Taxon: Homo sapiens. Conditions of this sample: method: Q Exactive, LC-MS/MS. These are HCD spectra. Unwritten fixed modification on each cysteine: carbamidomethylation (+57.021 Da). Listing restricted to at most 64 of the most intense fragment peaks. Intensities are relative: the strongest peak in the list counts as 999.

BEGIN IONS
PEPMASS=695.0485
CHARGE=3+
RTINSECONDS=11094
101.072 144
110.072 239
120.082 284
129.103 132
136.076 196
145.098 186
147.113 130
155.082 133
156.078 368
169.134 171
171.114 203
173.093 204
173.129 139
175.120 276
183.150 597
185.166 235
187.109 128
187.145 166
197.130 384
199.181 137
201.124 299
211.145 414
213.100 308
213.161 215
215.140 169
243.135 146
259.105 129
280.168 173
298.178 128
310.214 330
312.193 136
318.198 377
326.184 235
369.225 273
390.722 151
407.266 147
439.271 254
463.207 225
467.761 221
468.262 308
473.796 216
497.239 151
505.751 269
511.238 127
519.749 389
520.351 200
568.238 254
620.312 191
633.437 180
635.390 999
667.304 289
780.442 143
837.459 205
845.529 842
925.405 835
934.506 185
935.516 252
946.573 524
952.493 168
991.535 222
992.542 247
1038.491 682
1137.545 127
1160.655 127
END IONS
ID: SDEHVVSGNLVTPLPVILGH [0.99]
Monoisotopic mass: 2082.1110 Da; Mass error: +6.1 ppm; Matched intensity: 67%; Cleavages seen: 11 of 19; From protein: Alcohol dehydrogenase 1C (ADH1C, P00326); Residues: 49-68; Protein's organism: Homo sapiens; Precursor neutral mass: 2082.124 Da; Order taken from the database: S1-V5, S7-N9, P13-L14, P15-V16
Ion assignments: Imm-H 110.072 | y1 156.078 | internal PV-CO 169.134 | internal LG 171.114 | internal VT-CO 173.129 | internal PL-CO 183.150 | internal LV-CO 185.166 | internal VS 187.109 | internal PV 197.130 | internal VT 201.124 | internal PL 211.145 | y2 213.100 | internal LV 213.161 | internal SGN 259.105 | internal VTP-H2O 280.168 | internal VTP 298.178 | internal LPV 310.214 | internal TPL 312.193 | y6 2+ 318.198 | y3 326.184 | internal PLPV 407.266 | y4 439.271 | b9 2+ 463.207 | y9 2+ 473.796 | b10-NH3 2+ 511.238 | b10 2+ 519.749 | internal PLPVI 520.351 | b5 568.238 | internal PLPVIL 633.437 | y6 635.390 | b6 667.304 | y8 845.529 | b9 925.405 | y9 946.573 | b10 1038.491